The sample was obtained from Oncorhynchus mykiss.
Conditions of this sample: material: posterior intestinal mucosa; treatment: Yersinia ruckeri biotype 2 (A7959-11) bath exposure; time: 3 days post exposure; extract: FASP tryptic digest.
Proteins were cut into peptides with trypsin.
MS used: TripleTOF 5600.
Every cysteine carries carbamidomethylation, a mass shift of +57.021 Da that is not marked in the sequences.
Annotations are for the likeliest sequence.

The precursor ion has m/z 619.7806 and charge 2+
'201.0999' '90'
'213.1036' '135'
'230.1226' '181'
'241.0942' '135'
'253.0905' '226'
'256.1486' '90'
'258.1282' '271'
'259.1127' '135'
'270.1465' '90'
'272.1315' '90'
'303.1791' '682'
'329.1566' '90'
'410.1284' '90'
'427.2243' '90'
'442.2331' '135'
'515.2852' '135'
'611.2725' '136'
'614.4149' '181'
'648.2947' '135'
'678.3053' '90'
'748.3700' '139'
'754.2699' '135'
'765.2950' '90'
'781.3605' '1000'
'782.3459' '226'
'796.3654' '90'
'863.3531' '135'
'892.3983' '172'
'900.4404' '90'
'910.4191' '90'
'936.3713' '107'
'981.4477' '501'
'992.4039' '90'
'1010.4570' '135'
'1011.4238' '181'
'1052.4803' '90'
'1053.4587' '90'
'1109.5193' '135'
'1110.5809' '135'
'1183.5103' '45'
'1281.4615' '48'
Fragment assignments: b2 at 258.1282; y2 at 303.1791; b3 at 329.1566; precursor-NH3^2 at 611.2725; y6 at 781.3605; y7-H2O at 892.3983; y7 at 910.4191; b8 at 936.3713; y8 at 981.4477; y9 at 1052.4803
Interpretation: WAAEPEHDQR
Chance of being right: 99%
Close rivals: none in contention
PTMs: none
Chemical formula: C53H75N17O18
Monoisotopic mass: 1237.5476 Da
Bonds covered: 5 of 9
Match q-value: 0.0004
Neutral mass: 1237.547 Da